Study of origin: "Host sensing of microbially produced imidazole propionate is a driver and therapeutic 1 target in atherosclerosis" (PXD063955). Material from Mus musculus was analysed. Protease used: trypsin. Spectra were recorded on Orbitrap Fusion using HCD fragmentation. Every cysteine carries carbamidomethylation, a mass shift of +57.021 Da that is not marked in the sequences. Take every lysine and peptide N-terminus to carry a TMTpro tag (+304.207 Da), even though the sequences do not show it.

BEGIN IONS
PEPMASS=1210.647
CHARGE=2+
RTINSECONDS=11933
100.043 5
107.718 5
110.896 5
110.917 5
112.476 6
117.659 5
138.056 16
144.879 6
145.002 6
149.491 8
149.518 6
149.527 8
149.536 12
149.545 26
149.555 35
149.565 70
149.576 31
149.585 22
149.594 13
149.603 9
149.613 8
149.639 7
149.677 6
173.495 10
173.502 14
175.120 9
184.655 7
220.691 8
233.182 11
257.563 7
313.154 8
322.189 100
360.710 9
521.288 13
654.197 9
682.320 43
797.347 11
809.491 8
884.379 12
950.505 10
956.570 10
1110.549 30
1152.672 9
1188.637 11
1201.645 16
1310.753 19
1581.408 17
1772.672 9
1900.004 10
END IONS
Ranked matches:
  TDLEKDIISDTSGDFR, probability 90%
Elemental formula: C92[13C]14H172N22[15N]4O37
Theoretical neutral mass: 2419.2728 Da
Cleavages seen: 7 of 15
Order not fixed by the main ion series: T1-D2, L3-D6, T11-D14
Annotated peaks:
- y1, 175.120
- y2, 322.189
- y6, 682.320
- y7, 797.347
- y8, 884.379
- y10, 1110.549
- y14, 1900.004
- y14²⁺, 950.505
- b2, 521.288
- b6, 1310.753
- prec-H2O²⁺, 1201.645